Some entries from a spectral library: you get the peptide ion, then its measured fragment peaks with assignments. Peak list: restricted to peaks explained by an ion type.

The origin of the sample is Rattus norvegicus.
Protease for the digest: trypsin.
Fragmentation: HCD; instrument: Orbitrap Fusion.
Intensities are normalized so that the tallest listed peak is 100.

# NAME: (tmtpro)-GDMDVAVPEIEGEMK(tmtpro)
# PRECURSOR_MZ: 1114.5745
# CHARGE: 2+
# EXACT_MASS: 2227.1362
| 305.214 | 19 | [intact tag]
| 362.236 | 12 | [b1]
| 451.320 | 56 | [y1]
| 477.262 | 30 | [b2]
| 582.360 | 27 | [y2]
| 711.404 | 11 | [y3]
| 723.330 | 88 | [b4]
| 768.423 | 31 | [y4]
| 822.399 | 40 | [b5]
| 893.434 | 100 | [b6]
| 992.503 | 48 | [b7]
| 1236.643 | 44 | [y8]
| 1237.648 | 61 | [y8 iso1]
How sure: 99%